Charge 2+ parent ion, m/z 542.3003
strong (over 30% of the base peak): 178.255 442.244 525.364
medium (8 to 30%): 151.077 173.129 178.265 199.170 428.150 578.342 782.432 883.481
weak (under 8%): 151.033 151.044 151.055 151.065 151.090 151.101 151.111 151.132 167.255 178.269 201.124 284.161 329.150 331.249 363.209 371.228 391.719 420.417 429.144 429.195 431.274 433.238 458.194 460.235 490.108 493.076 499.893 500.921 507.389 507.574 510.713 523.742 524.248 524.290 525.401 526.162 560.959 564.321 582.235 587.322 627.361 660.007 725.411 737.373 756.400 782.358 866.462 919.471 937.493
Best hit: SITGFFQRK
Certainty: confident
Next best: none
Calculated mass: 1082.5873 Da
Precursor error: -1.1 ppm
Share of listed intensity explained: 27%
Backbone bonds with an ion: 6 of 8
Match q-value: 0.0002
Organism: Homo sapiens
Fragment annotation: a2 = 173.129, b2 = 201.124, b3-H2O = 284.161, y5++ = 363.209, y6++ = 391.719, y3 = 431.274, y7-H2O++ = 433.238, y7++ = 442.244, y4 = 578.342, y5 = 725.411, y6 = 782.432, y7-NH3 = 866.462, y7 = 883.481, b8 = 937.493

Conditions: Taxonomy: Homo sapiens. The sample: material: brain tumor tissue; clinical group: medulloblastoma; extract: HLA class I immunoprecipitation (W6/32). Proteolytic digestion was not part of the sample preparation. Acquisition: CID on Orbitrap Fusion Lumos.